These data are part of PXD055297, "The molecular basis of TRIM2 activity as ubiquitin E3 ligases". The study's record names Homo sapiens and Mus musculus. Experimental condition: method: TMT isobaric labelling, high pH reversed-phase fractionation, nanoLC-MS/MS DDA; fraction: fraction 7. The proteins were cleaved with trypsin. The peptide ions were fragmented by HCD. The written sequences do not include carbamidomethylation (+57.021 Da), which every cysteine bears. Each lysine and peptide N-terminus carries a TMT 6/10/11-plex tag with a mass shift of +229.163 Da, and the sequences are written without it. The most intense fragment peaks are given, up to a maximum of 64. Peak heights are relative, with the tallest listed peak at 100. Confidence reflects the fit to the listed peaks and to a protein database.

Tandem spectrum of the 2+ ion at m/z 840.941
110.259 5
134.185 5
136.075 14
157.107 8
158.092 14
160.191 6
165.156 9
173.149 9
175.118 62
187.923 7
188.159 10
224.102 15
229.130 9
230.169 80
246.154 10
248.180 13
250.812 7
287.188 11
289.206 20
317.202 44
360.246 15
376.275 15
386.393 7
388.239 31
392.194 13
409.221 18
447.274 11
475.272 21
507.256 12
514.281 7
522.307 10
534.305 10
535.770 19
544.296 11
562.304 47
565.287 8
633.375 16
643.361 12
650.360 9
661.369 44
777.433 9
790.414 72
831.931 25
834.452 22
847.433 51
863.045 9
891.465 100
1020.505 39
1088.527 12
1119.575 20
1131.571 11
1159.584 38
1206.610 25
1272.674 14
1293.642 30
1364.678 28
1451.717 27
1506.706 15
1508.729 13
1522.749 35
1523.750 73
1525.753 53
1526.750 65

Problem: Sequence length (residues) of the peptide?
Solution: It contains 15 residues.

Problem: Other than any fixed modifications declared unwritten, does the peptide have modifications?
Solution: Modifications to report: none.

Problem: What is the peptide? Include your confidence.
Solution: SASSVEGPSGALYAR - almost certain

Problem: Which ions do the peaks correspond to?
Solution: 136.075: imm Y; 157.107: y1-18; 158.092: y1-17; 175.118: y1; 229.130: y2-17; 230.169: cleaved tag; 246.154: y2; 289.206: a1; 317.202: b1; 360.246: a2; 388.239: b2; 392.194: y3-17; 409.221: y3; 447.274: a3; 475.272: b3; 522.307: y4; 534.305: a4; 544.296: b4-18; 562.304: b4; 633.375: a5; 643.361: b5-18; 650.360: y6; 661.369: b5; 790.414: b6; 831.931: parent-18(2+); 834.452: y8; 847.433: b7; 891.465: y9; 1020.505: y10; 1088.527: b10; 1119.575: y11; 1159.584: b11; 1206.610: y12; 1272.674: b12; 1293.642: y13; 1364.678: y14

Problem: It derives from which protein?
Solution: Scavenger receptor class F member 2 (Scarf2, P59222, Mus musculus), residues 603 to 617.

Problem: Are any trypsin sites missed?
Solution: Zero.

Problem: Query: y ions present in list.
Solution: y1, y2, y3, y4, y6, y8, y9, y10, y11, y12, y13 and y14.

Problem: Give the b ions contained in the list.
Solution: b1, b2, b3, b4, b5, b6, b7, b10, b11 and b12.